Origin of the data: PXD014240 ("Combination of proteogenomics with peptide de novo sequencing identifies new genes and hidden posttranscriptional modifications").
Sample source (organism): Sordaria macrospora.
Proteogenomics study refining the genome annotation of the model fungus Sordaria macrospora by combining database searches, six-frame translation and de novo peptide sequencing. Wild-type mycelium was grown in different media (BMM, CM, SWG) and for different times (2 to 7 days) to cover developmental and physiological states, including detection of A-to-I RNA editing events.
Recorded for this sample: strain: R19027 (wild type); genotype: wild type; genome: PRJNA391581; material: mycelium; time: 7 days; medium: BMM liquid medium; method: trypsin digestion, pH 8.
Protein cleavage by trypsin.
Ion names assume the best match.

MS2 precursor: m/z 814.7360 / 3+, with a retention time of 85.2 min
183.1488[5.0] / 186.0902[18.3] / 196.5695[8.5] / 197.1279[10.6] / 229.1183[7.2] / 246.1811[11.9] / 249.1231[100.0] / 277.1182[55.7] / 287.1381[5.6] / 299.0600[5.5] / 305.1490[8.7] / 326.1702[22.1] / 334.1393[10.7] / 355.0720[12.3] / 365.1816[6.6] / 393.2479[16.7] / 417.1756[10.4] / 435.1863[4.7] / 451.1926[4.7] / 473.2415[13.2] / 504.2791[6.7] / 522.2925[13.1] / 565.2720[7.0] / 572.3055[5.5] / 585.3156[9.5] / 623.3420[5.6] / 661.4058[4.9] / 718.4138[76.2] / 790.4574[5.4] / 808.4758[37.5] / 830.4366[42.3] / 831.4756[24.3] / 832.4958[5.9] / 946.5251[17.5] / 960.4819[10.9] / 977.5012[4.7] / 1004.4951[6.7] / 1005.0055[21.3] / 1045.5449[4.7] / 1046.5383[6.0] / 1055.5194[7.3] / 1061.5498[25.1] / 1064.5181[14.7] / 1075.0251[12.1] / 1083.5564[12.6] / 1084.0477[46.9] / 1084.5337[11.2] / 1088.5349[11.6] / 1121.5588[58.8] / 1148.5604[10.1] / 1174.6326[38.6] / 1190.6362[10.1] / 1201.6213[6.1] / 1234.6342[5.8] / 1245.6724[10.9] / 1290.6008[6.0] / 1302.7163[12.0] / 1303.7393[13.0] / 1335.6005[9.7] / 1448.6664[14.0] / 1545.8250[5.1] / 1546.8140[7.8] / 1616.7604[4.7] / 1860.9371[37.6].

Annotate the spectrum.
y2 +VK 246.1811; y3 +F 393.2479; y3++ 197.1279; y4 +E 522.2925; y6 +PV 718.4138; y8 +DI 946.5251; y9 +D 1061.5498; y10 +L 1174.6326; y11 +K 1302.7163; y13 +GW 1545.8250; y16 +GEE 1860.9371; y17++ +F 1004.4951; b2 +FE 277.1182; b3 +G 334.1393; b4 +T 435.1863; y4-H2O 504.2791; y19-NH3++ 1075.0251; b4-H2O 417.1756; a2 249.1231; LD internal 229.1183; DIP internal 326.1702; PVEF internal 473.2415; PVEFV internal 572.3055

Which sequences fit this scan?
FEGTFGEEGWKLDDIPVEFVK (almost certain, 99%)
Another precursor seems to contribute: HLSLPLFPTTTIGSFPQTSEIR, 3+, precursor 814.77. Ions: b6 661.4058; b7 808.4758; y7 830.4366; y8 977.5012; y10 1121.5588; y11 1234.6342